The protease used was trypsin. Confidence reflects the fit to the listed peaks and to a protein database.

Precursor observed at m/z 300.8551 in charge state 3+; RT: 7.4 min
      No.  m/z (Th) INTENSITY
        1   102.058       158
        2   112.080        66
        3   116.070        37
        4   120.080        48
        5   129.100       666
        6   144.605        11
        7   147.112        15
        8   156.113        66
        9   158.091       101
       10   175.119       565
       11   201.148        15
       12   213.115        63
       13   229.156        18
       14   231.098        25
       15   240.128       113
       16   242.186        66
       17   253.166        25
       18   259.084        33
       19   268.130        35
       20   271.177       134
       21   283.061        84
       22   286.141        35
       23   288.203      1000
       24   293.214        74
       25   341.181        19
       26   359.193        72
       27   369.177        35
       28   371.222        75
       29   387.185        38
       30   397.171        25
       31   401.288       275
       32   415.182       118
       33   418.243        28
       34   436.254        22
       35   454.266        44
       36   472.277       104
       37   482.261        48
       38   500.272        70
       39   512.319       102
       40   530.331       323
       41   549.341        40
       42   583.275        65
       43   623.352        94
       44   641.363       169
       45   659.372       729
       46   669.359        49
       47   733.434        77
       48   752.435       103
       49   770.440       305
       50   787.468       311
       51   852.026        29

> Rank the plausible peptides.
LKEELLR (good, 90%)

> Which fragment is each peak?
  144.605 y2++
  158.091 y1-NH3
  175.119 y1
  201.148 y3++
  242.186 b2
  271.177 y2-NH3
  288.203 y2
  369.177 int. KEE-H2O
  387.185 int. KEE
  401.288 y3
  472.277 a4
  482.261 b4-H2O
  500.272 b4
  512.319 y4-H2O
  530.331 y4
  641.363 y5-H2O
  659.372 y5
  770.440 y6-NH3
  787.468 y6

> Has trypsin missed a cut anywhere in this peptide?
Cleavage did not occur after K2; the total is 1.